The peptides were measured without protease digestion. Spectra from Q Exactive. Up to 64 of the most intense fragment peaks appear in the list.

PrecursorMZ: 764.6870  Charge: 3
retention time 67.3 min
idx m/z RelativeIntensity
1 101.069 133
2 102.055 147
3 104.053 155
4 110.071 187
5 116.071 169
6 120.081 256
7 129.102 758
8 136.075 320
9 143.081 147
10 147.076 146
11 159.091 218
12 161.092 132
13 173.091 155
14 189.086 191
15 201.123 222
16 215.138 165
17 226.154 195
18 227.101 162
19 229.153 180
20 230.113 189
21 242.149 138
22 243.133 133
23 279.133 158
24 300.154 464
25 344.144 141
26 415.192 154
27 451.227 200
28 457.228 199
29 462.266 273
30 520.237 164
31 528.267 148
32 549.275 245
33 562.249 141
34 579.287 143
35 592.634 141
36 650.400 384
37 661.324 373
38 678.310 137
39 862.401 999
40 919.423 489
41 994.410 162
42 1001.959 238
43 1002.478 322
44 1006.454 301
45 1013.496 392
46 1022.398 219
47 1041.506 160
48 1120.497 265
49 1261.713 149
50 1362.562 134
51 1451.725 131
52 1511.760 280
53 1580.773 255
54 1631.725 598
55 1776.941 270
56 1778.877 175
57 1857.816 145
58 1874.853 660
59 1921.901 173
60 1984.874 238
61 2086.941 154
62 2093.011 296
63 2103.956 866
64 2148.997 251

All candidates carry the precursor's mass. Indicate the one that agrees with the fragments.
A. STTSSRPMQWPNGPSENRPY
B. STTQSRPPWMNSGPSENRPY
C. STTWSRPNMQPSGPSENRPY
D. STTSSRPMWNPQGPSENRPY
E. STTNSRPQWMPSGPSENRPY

Selected: B, STTQSRPPWMNSGPSENRPY.

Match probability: 0.99
Labelled peaks: 279.13 -> y(2), 549.28 -> y(4), 862.40 -> y(7), 919.42 -> y(8), 1006.45 -> y(9), 1120.50 -> y(10), 1631.73 -> y(14), 1874.85 -> y(16), 1001.96 -> y(17)^2, 2103.96 -> y(18), 189.09 -> b(2), 661.32 -> b(6), 1041.51 -> b(9), 1857.82 -> b(17), 2086.94 -> y(18)-NH3, 161.09 -> a(2), 230.11 -> int. TQ, 102.06 -> imm E, 104.05 -> imm M, 136.08 -> imm Y, 159.09 -> imm W